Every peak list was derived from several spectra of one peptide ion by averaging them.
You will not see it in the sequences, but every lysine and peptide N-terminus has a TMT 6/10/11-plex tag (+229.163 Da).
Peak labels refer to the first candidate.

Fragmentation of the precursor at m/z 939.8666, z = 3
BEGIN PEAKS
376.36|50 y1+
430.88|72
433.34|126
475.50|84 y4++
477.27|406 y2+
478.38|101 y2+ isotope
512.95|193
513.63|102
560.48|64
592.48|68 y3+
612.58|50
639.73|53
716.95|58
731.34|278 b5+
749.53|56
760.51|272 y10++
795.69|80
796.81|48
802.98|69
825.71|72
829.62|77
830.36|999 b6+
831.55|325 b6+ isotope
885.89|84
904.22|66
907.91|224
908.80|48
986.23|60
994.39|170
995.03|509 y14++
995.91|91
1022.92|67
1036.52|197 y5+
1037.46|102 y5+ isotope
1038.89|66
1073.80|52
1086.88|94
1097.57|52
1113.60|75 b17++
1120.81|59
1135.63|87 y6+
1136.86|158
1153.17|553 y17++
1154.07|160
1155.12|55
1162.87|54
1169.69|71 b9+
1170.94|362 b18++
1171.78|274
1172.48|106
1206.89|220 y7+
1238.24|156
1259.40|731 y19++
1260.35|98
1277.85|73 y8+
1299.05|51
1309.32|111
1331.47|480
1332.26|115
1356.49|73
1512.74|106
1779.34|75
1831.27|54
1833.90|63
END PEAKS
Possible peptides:
#1 APDFAVPLEELEAAVSKDTK (secure)
Mods: only the fixed ones | Monoisotopic mass: 2816.5780 Da | Bonds covered: 14 of 19 | Order not fixed by the main ion series: P2-D3, F4-A5, P7-E9, L11-E12

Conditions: The sample originates from Zea mays. The method of fragmentation was CID. Low-resolution MS/MS; allow 0.5 m/z on fragment masses.